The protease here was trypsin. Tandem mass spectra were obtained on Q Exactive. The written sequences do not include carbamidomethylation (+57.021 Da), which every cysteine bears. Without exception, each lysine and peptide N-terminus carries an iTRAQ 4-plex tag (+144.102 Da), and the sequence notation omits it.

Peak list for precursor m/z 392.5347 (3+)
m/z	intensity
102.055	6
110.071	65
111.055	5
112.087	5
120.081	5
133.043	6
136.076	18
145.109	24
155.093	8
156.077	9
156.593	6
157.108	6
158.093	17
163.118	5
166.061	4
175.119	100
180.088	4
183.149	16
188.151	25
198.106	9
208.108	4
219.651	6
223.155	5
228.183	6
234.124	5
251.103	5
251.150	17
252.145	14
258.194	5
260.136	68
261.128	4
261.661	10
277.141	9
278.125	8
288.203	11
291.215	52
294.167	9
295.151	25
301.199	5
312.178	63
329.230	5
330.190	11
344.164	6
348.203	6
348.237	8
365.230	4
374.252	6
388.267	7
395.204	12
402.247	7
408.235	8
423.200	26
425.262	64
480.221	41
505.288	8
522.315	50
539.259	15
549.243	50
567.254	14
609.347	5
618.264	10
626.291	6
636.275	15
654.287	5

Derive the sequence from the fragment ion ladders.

In neutral form, the 3+ precursor at m/z 392.5347 has a mass of 1174.582 Da.

Starting from water plus a proton (19.018), the y series reads from the C-terminus:
y1 175.119: +156.101 = R
y2 312.178: +137.059 = H
y3 425.262: +113.084 = L/I
y4 522.315: +97.053 = P
y5 609.347: +87.032 = S
From the final y ion to the whole peptide (MH+): 566.24 = unidentified residues

b series (read from the N-terminus; start 1.007, a proton):
b1 260.136: +259.129 = D with the terminal +144.10
b2 423.200: +163.064 = Y
b3 480.221: +57.021 = G
b4 567.254: +87.033 = S
b5 654.287: +87.033 = S

Assigned peptide DYGSSPLHR, theoretical mass 1174.585 Da. The ladders do not distinguish L from I.

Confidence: 99%
Peak annotations: y(1) (175.119) | y(2) (312.178) | y(2)++ (156.593) | y(3) (425.262) | y(4) (522.315) | y(4)++ (261.661) | y(5) (609.347) | b(1) (260.136) | b(2) (423.200) | b(3) (480.221) | b(4) (567.254) | b(5) (654.287) | y(1)-H2O (157.108) | y(1)-NH3 (158.093) | y(2)-H2O (294.167) | y(2)-NH3 (295.151) | y(3)-NH3 (408.235) | y(4)-NH3 (505.288) | b(4)-H2O (549.243) | b(5)-H2O (636.275) | a(2) (395.204) | a(4) (539.259) | a(5) (626.291) | internal-LH-CO (223.155) | internal-LH (251.150) | internal-PLH (348.203) | immonium H (110.071) | immonium R-NH3 (112.087) | immonium Y (136.076) | tag ion (145.109)